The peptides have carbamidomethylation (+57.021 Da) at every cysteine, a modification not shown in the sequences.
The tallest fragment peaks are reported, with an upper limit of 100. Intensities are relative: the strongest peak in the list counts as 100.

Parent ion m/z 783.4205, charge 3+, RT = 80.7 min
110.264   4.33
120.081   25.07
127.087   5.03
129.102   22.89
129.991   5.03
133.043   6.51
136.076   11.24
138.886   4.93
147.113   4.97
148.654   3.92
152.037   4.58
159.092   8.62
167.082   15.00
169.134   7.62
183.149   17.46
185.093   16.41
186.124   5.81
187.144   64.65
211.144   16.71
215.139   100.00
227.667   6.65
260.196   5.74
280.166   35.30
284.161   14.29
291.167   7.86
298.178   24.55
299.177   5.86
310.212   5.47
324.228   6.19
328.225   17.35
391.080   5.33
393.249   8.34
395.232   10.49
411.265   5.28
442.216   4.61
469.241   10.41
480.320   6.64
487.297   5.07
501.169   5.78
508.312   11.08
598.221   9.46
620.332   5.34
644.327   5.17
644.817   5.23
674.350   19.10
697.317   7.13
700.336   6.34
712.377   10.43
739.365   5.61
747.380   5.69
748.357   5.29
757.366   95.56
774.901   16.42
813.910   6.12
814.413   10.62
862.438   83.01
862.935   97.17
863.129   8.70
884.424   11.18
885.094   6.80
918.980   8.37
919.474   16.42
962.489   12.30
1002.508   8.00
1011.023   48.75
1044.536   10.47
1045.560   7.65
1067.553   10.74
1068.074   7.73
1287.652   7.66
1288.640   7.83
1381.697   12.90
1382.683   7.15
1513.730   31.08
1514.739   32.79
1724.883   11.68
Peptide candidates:
* TLLPSLPLPEGWSSHLDTLGSK (0.99)
PTMs: none; Calculated monoisotopic mass: 2347.2424 Da; Error: -1.1 ppm; Intensity explained: 73%; Bond coverage: 12 of 21; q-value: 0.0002; Protein match: Atypical chemokine receptor 1 (ACKR1, Q16570); Protein positions: 314-335; Order not shown by the fragments: T1-L2, P9-E10, G11-W12, S13-L16, D17-L19, G20-S21
Peak identities: 147.113 = y1 | 291.167 = y3 | 620.332 = y6 | 1044.536 = y10 | 1287.652 = y12 | 644.327 = y12++ | 1513.730 = y14 | 757.366 = y14++ | 813.910 = y15++ | 862.438 = y16++ | 918.980 = y17++ | 962.489 = y18++ | 1011.023 = y19++ | 674.350 = y19+++ | 1067.553 = y20++ | 215.139 = b2 | 328.225 = b3 | 129.102 = y1-H2O | 700.336 = y13-NH3++ | 748.357 = y14-H2O++ | 1002.508 = y19-NH3++ | 310.212 = b3-H2O | 187.144 = a2 | 167.082 = int PS-H2O | 183.149 = int LP-CO | 185.093 = int PS | 211.144 = int LP | 280.166 = int LPS-H2O | 298.178 = int LPS | 324.228 = int LLP | 395.232 = int PSLP | 508.312 = int PSLPL | 159.092 = immonium W | 814.413 = y15++ isotope | 862.935 = y16++ isotope | 1514.739 = y14 isotope

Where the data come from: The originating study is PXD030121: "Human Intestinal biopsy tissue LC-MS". In terms of species, the sample is from Homo sapiens. Sample details: material: colon biopsy tissue; clinical group: severe ulcerative colitis; treatment: none (no infliximab history). Enzyme: trypsin. Fragmentation: HCD; instrument: Orbitrap Exploris 480.